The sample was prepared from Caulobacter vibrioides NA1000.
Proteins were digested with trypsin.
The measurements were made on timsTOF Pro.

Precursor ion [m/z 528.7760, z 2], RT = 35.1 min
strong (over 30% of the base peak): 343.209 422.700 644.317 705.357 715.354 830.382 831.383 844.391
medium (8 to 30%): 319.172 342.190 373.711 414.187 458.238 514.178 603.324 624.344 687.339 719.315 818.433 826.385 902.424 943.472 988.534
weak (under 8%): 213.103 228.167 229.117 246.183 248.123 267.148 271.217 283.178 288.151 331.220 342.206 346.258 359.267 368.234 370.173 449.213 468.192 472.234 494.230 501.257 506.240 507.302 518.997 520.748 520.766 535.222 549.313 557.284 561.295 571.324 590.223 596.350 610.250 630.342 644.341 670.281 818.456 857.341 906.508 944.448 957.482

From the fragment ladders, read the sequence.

For precursor m/z 528.7760 and charge 2+: neutral mass 1055.537 Da.

y series from the C-terminal end, starting value H2O + H+ (19.018):
y 343.209: +324.191 = residues not identified by this step
y 458.238: +115.029 = D
y 644.317: +186.079 = W
y 715.354: +71.037 = A
y 830.382: +115.028 = D
y 943.472: +113.090 = L/I
End of the y ladder to MH+: 113.07 = L/I

Sequence with mass gaps: LLDAWD[gap 324.191]. I and L are not distinguished.

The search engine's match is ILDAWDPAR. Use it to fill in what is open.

324.191 = PAR (calculated 324.191)
The peptide's calculated mass is 1055.540 Da.

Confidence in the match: 99%
Identified fragments: 343.209 [y3 +PAR], 458.238 [y4 +D], 644.317 [y5 +W], 715.354 [y6 +A], 830.382 [y7 +D], 943.472 [y8 +L], 472.234 [y8++], 342.206 [b3 +ILD]